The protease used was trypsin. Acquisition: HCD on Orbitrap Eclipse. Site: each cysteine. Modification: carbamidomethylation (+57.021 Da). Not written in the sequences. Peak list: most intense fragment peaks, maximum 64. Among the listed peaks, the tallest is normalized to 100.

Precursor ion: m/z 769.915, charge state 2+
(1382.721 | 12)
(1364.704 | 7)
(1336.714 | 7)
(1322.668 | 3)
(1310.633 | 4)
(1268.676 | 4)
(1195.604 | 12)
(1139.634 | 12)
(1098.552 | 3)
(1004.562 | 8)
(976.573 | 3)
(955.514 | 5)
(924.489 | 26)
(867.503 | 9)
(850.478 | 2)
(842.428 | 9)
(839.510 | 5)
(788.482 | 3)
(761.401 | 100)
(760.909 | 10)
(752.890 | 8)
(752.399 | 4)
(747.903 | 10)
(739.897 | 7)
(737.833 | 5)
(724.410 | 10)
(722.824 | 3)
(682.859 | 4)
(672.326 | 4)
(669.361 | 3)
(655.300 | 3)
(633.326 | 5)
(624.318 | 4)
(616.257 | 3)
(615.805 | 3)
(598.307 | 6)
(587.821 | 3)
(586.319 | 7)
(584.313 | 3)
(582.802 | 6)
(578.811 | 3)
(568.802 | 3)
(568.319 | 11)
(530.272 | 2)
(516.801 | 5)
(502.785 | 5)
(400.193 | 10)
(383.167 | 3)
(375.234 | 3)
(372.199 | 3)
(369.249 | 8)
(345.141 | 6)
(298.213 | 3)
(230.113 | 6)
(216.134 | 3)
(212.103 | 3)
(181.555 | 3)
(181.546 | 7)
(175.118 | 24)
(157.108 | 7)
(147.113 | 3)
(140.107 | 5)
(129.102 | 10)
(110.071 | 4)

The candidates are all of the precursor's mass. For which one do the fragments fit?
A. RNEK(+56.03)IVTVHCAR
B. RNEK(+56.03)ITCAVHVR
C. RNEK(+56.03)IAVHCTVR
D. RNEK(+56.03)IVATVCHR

C, RNEK(+56.03)IAVHCTVR. Matches (b and y ions) = 10 for A, 11 for B, 17 for C and 12 for D.

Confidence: fairly high
Fragment matches: {"110.071": "imm H", "157.108": "y1-H2O", "175.118": "y1", "298.213": "int K(+56.03)I", "369.249": "int K(+56.03)IA", "372.199": "a3", "375.234": "y3", "383.167": "b3-NH3", "400.193": "b3", "502.785": "b8++", "582.802": "b9++", "584.313": "b4", "624.318": "b10-H2O++", "633.326": "b10++", "655.300": "y5-NH3", "672.326": "y5", "682.859": "b11++", "760.909": "parent-H2O++", "761.401": "parent-NH3++", "839.510": "a7", "842.428": "y7", "850.478": "b7-NH3", "867.503": "b7", "955.514": "y8", "976.573": "a8", "1004.562": "b8", "1139.634": "y9", "1268.676": "y10", "1336.714": "a11", "1364.704": "b11", "1382.721": "y11"}